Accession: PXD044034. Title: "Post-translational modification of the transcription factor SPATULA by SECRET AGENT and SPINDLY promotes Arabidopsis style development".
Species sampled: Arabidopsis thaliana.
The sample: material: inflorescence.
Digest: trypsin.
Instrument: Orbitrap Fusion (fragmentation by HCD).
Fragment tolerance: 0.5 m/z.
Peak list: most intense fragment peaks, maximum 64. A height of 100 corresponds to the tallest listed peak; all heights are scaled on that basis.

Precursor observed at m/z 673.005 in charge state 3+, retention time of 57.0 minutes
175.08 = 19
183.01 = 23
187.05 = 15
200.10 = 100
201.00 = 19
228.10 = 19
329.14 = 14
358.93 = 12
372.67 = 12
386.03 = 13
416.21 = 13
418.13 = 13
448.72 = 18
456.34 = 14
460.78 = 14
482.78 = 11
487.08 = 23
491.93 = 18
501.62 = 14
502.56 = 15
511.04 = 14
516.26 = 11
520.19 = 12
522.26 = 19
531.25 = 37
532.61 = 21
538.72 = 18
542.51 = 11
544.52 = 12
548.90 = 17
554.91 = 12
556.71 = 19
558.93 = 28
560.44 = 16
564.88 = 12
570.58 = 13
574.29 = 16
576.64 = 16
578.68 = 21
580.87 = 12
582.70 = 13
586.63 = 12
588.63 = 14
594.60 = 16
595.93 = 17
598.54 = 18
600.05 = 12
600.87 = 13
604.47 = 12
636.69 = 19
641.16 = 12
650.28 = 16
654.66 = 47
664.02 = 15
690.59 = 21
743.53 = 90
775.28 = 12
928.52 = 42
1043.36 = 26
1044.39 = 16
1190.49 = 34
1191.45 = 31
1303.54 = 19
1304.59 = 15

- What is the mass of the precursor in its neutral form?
  2015.993 Da, where the mass equals 3 times (m/z − 1.00728).

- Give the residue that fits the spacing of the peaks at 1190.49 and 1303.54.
  The match is leucine or isoleucine (L/I): gap 113.05, residue mass 113.08.

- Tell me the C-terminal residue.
  Arginine (R)

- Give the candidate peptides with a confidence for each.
  NITGEQALFDGQPDLKDR (0.99)

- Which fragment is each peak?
  200.10 = a2, 743.53 = y6, 928.52 = y8, 531.25 = y4, 1190.49 = y10, 1191.45 = y10 iso1, 1043.36 = y9, 522.26 = y9++, 175.08 = y1, 1303.54 = y11, 228.10 = b2, 595.93 = y10++, 1044.39 = y9 iso1, 1304.59 = y11 iso1, 329.14 = b3, 418.13 = y3, 386.03 = b4, 564.88 = b11-H2O++